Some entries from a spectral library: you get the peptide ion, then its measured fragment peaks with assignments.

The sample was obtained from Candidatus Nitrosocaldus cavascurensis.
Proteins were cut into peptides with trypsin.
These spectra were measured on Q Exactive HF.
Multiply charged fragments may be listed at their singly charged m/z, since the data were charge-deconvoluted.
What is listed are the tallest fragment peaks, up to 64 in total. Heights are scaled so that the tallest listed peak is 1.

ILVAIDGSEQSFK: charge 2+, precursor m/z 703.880
108.959[0.039]
117.939[0.031]
120.081[0.096] = immonium F
129.102[0.084] = y_1-18
136.076[0.039]
147.113[0.066] = y_1
157.133[0.064]
158.964[0.460]
171.113[0.138] = internal-VA
175.119[0.102]
178.932[0.038]
187.107[0.061]
199.180[0.622] = a_2
209.910[0.031]
213.159[0.054] = internal-LV
214.155[0.042]
227.175[1.000] = b_2
238.997[0.032]
242.150[0.088]
261.126[0.047]
276.135[0.039]
284.196[0.111] = internal-LVA
298.139[0.039]
298.212[0.047]
325.102[0.039]
326.243[0.307] = b_3
332.163[0.047]
357.218[0.031]
369.285[0.056] = a_4
372.191[0.033]
381.212[0.117] = y_3
389.219[0.042]
397.280[0.160] = b_4
429.450[0.032]
454.802[0.038]
459.183[0.039]
475.287[0.047]
491.254[0.033]
496.795[0.038]
506.147[0.037]
509.271[0.085] = y_4
512.406[0.038]
530.268[0.035]
536.726[0.043]
558.253[0.050]
560.077[0.035]
568.820[0.046]
590.783[0.051]
598.152[0.033]
604.839[0.067]
636.308[0.036]
651.302[0.038]
671.309[0.059]
694.804[0.035]
725.343[0.076] = y_6
776.387[0.054]
782.367[0.424] = y_7
800.419[0.043]
875.461[0.056]
897.395[0.617] = y_8
1010.476[0.469] = y_9
1074.523[0.068]
1081.515[0.634] = y_10
1180.583[0.406] = y_11
Est. probability: 99%

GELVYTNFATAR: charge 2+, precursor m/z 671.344
110.072[0.014]
129.102[0.030]
133.061[0.022]
136.075[0.075] = immonium Y
141.066[0.027]
147.113[0.025]
158.964[0.165]
159.076[0.060] = a_2
167.055[0.021]
175.119[0.094] = y_1
185.165[0.091] = internal-LV-28
187.071[0.278] = b_2
187.080[0.016]
190.053[0.028]
199.108[0.023]
213.160[0.033] = internal-LV
215.139[0.018] = internal-EL-28
227.103[0.037]
235.144[0.031]
239.095[0.019]
243.135[0.015] = internal-EL
246.157[0.022] = y_2
272.160[0.065] = a_3
276.065[0.018]
287.008[0.018]
300.155[0.421] = b_3
340.186[0.017]
347.204[0.030] = y_3
350.136[0.021]
354.203[0.016]
357.065[0.062]
359.027[0.055]
361.022[0.207]
364.730[0.020]
371.230[0.042] = a_4
399.224[0.035] = b_4
418.241[0.061] = y_4
427.195[0.016]
431.086[0.017]
439.867[0.024]
499.299[0.044]
547.254[0.022]
556.828[0.016]
565.308[0.060] = y_5
585.373[0.015]
663.332[0.015] = b_6
669.331[0.024]
679.352[0.151] = y_6
763.373[0.015] = y_7-17
780.318[0.019]
780.399[0.402] = y_7
780.477[0.020]
789.374[0.020]
854.376[0.030]
900.441[0.014]
925.453[0.074] = y_8-18
926.440[0.037] = y_8-17
935.433[0.017]
936.440[0.040]
943.462[1.000] = y_8
996.552[0.017]
1042.531[0.297] = y_9
1065.489[0.029]
1155.615[0.043] = y_10
Est. probability: 99%